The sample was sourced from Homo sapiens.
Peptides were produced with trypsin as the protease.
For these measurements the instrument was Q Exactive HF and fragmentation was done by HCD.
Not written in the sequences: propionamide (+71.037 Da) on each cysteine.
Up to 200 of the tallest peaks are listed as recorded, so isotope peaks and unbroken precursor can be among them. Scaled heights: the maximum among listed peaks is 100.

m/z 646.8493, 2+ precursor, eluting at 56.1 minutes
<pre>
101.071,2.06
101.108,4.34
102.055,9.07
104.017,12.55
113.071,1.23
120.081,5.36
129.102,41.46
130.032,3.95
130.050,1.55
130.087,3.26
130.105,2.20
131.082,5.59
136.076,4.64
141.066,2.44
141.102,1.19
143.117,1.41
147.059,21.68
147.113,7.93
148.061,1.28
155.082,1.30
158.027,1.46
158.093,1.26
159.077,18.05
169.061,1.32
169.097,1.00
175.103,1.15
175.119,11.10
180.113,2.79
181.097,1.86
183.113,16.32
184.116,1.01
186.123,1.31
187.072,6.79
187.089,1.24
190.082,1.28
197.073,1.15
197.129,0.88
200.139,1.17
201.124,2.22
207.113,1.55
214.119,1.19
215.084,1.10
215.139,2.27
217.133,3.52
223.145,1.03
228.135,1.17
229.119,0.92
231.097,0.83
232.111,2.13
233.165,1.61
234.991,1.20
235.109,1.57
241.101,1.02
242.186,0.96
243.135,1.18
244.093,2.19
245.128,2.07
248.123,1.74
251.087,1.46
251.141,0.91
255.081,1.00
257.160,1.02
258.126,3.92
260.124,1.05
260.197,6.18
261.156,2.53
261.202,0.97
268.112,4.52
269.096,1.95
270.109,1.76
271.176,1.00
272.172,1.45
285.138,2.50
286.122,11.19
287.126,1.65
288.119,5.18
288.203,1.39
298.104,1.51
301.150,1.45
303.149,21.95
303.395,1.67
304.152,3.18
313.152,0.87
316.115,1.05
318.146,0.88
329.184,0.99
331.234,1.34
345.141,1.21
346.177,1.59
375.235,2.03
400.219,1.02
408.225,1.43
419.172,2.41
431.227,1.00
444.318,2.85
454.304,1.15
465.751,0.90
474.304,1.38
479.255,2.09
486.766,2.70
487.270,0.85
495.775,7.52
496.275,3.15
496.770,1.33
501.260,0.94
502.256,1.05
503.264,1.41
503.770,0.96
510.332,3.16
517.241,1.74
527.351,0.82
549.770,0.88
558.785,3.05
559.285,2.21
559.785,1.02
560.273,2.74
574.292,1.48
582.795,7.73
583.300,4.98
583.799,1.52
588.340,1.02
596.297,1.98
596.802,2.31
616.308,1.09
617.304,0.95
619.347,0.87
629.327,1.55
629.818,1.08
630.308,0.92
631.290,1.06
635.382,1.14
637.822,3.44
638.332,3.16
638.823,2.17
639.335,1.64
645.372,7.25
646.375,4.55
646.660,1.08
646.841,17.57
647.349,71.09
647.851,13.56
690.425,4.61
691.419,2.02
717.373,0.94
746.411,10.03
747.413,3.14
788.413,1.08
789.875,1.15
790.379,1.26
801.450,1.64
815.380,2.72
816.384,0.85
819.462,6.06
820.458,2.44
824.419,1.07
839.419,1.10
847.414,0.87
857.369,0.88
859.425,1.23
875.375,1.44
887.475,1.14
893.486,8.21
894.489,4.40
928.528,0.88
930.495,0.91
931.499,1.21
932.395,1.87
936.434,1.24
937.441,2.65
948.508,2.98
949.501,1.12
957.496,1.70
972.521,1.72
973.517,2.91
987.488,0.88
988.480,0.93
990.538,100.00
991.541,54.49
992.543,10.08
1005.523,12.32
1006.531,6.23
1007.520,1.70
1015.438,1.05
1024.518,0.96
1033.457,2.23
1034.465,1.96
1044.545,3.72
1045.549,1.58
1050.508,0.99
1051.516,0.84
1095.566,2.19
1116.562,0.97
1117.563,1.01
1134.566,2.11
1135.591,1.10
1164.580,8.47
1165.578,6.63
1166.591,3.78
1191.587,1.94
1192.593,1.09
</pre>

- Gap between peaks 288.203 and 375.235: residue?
  Observed 87.032, residue mass 87.032, matched to serine (S).

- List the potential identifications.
  KCPFTGNVSIR
Confidence: strong

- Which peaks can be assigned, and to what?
  - 175.119: y1
- 288.203: y2
- 375.235: y3
- 474.304: y4
- 746.411: y7
- 893.486: y8
- 990.538: y9
- 495.775: y9 2+
- 1164.580: y10
- 582.795: y10 2+
- 303.149: b2
- 158.093: y1-NH3
- 271.176: y2-NH3
- 972.521: y9-H2O
- 973.517: y9-NH3
- 486.766: y9-H2O 2+
- 285.138: b2-H2O
- 286.122: b2-NH3
- 630.308: b5-H2O
- 631.290: b5-NH3
- 101.108: a1
- 638.332: prec-NH3 2+
- 646.841: prec 2+
- 131.082: internal TG-CO
- 141.066: internal TG-H2O
- 159.077: internal TG
- 183.113: internal SI-H2O
- 186.123: internal NV-CO
- 201.124: internal SI
- 214.119: internal NV
- 217.133: internal PF-CO
- 245.128: internal PF
- 301.150: internal NVS
- 346.177: internal PFT
- 419.172: internal CPF
- 517.241: internal PFTGN
- 616.308: internal PFTGNV
- 120.081: immonium F
- 184.116: internal SI-H2O M+1
- 287.126: b2-NH3 M+1
- 304.152: b2 M+1
- 487.270: y9-H2O 2+ M+1
- 496.275: y9 2+ M+1
- 583.300: y10 2+ M+1
- 583.799: y10 2+ M+2
- 747.413: y7 M+1
- 894.489: y8 M+1
- 991.541: y9 M+1
- 992.543: y9 M+2
- 1165.578: y10 M+1
- 1166.591: y10 M+2

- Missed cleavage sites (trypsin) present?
  The peptide has 1, after K1.

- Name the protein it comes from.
  Small ribosomal subunit protein uS17 (RPS11, P62280), residues 59 to 69.

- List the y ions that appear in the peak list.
  y1, y2, y3, y4, y7, y8, y9 and y10.